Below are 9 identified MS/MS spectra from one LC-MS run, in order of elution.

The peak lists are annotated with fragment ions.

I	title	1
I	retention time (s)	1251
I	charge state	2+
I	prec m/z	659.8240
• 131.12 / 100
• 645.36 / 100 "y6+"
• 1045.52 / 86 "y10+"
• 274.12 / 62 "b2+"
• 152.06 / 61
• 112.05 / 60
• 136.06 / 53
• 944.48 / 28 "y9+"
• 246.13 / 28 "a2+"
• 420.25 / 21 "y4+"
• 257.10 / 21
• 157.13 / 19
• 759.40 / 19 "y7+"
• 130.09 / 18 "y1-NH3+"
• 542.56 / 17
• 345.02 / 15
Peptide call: LC[Carbamidomethyl]TGQNPQSSVK [90%]

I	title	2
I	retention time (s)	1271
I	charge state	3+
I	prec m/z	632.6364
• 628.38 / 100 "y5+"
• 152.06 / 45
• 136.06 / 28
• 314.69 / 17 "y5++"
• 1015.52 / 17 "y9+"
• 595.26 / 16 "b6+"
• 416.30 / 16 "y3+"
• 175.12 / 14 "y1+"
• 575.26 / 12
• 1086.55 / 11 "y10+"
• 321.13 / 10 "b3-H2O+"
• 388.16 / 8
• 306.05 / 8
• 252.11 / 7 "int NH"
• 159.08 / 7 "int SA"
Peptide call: SNHNAAQSAGNTDPDLKR [90%]

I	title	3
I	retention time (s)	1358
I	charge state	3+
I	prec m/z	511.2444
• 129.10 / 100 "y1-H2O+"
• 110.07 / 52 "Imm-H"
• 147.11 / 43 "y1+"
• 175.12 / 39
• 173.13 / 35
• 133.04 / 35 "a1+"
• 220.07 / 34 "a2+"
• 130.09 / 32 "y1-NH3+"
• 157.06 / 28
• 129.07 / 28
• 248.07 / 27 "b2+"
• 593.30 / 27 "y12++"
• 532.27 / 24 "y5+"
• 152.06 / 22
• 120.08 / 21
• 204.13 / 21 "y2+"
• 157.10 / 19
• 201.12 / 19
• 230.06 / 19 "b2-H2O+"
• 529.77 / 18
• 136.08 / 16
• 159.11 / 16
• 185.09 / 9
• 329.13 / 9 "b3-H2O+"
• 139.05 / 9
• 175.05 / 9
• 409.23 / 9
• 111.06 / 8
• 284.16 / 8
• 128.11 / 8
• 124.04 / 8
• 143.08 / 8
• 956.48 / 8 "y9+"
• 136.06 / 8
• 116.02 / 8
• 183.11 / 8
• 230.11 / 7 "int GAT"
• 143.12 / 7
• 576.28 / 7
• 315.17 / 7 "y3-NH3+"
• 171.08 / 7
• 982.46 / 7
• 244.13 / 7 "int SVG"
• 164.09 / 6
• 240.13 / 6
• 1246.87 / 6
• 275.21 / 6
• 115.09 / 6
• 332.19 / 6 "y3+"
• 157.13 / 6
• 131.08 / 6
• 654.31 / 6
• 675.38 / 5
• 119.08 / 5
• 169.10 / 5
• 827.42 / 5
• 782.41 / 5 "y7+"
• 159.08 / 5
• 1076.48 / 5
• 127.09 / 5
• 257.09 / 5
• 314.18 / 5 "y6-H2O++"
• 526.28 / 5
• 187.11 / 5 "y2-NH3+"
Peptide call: C[Carbamidomethyl]SVGATSSHLAEQGK [99%]

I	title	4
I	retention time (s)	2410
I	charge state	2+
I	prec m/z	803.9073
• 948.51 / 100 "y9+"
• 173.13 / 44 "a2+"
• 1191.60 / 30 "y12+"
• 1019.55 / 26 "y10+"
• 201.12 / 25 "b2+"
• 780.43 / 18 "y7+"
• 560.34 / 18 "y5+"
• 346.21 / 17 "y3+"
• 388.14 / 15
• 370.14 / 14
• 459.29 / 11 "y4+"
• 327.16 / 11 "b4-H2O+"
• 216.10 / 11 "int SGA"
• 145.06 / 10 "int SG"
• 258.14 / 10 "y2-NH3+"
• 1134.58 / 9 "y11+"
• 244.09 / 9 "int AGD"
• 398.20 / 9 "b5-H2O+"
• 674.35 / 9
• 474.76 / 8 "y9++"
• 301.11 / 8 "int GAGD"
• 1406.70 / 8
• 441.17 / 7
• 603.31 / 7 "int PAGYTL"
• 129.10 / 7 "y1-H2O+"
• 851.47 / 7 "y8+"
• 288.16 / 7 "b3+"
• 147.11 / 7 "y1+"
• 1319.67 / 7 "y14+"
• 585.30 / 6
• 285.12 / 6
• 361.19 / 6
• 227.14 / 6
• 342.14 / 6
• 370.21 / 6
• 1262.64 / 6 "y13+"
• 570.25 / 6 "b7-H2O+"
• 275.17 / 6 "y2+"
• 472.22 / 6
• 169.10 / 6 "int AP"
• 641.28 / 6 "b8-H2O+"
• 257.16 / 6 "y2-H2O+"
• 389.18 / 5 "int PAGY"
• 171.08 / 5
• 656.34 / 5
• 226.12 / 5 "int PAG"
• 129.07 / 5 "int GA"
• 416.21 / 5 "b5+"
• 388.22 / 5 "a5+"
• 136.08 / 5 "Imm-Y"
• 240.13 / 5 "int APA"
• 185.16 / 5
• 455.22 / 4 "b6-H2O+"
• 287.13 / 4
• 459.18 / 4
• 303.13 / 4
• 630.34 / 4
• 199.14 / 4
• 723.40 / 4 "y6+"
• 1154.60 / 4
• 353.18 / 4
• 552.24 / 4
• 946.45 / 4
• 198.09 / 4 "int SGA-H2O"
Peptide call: SLSGAGDAPAGYTLAQK [99%]

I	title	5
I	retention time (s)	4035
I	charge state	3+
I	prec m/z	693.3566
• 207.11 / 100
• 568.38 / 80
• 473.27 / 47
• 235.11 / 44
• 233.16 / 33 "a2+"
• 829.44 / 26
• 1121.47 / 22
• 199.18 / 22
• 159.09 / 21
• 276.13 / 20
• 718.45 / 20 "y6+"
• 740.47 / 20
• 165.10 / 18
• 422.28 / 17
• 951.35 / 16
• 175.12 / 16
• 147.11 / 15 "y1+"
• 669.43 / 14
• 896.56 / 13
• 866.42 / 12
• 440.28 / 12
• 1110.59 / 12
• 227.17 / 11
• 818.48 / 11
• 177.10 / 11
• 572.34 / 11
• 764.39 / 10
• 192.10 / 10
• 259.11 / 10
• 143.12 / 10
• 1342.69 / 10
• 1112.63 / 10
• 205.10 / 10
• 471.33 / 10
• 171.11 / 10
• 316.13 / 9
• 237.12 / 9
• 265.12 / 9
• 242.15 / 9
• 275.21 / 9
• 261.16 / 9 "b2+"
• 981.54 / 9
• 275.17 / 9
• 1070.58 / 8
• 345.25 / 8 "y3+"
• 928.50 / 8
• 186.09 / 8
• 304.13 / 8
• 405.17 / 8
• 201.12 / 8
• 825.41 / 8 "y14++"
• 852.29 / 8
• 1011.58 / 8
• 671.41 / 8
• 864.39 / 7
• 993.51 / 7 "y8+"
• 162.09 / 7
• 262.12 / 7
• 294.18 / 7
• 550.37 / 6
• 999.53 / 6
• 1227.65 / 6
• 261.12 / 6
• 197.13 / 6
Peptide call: FLPAKDENGLC[Carbamidomethyl]DPYIVVK [90%]

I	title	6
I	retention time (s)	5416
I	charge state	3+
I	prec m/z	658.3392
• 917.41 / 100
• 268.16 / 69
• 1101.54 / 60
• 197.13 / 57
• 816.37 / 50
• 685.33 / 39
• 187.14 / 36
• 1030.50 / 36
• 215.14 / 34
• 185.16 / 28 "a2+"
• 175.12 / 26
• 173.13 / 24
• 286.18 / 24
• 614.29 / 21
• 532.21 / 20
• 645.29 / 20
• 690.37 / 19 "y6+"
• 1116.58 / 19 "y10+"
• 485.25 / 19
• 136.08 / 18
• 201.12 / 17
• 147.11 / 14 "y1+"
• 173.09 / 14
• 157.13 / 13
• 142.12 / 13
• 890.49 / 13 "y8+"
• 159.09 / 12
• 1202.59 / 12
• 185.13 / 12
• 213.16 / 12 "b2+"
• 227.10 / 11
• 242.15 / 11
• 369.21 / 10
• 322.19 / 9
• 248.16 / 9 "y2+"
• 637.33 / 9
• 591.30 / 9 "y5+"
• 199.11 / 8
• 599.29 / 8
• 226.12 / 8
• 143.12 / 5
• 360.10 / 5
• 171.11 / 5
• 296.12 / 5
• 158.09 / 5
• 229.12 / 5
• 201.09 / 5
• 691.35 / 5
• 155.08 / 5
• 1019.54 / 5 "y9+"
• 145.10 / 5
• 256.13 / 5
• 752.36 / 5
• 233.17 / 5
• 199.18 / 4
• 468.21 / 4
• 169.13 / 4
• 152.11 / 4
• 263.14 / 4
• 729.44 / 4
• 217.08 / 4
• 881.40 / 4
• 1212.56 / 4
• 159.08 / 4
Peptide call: VLPASM[Oxidation]ELPESIVDEVTK [90%]

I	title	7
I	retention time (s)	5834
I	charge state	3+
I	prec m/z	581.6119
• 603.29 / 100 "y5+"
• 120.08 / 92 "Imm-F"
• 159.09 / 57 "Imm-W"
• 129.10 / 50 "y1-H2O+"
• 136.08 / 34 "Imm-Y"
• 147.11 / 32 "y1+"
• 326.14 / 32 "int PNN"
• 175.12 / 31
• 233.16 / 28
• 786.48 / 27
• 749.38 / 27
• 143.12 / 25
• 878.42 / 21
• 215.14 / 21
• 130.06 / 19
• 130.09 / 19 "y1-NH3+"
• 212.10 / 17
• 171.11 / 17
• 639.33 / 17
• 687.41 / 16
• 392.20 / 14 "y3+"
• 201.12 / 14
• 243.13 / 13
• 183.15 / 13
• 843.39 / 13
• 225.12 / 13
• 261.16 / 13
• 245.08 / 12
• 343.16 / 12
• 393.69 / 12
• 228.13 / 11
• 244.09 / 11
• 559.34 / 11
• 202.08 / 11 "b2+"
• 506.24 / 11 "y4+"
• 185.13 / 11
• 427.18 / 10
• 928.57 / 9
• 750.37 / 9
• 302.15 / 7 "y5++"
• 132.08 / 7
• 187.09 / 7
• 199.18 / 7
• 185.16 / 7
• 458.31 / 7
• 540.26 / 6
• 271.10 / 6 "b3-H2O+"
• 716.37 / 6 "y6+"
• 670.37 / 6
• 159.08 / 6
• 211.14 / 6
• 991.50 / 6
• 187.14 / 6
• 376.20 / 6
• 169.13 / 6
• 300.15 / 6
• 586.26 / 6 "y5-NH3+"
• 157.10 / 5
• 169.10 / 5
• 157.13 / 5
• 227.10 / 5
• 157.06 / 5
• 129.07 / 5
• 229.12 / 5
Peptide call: NSSYFIEWIPNNMK [90%]

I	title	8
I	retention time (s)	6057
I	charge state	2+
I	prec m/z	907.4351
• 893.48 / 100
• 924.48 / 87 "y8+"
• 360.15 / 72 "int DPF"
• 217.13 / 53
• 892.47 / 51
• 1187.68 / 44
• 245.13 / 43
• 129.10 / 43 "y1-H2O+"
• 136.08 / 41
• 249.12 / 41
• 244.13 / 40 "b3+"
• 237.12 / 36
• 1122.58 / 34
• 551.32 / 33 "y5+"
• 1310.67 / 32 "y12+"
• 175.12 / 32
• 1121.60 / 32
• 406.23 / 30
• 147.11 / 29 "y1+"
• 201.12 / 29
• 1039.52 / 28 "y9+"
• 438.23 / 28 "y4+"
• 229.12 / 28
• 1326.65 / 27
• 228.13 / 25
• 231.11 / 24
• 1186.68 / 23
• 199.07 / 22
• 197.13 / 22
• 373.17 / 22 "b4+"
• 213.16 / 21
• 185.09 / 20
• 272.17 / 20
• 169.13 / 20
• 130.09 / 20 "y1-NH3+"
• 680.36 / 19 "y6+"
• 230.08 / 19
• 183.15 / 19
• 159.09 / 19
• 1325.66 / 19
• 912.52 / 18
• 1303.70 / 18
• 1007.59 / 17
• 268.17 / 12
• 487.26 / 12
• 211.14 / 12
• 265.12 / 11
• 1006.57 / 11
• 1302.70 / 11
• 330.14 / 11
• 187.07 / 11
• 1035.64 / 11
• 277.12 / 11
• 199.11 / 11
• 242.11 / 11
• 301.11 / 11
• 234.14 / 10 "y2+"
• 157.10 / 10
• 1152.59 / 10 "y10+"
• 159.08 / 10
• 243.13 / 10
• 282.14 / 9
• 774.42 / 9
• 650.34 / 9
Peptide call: SGVEMGTLDPFELGFSK [99%]

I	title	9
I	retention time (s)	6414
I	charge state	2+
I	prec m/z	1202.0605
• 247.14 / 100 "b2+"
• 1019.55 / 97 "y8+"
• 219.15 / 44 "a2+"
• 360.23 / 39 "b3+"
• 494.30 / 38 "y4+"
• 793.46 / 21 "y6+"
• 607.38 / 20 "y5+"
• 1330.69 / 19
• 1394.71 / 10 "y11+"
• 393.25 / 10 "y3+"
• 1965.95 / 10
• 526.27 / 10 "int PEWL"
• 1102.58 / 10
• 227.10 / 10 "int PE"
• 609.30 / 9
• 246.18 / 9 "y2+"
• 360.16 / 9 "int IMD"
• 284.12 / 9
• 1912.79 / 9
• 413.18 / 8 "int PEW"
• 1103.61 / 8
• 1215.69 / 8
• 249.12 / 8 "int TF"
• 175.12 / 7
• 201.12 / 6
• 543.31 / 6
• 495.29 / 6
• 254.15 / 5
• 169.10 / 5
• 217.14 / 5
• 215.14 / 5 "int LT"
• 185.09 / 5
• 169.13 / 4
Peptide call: VFIMDNC[Carbamidomethyl]EDLM[Oxidation]PEWLTFVK [95%]

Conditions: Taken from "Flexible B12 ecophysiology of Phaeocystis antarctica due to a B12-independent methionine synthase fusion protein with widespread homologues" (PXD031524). Origin (species): Phaeocystis antarctica. Digestion protease: trypsin. For these measurements the instrument was Q Exactive.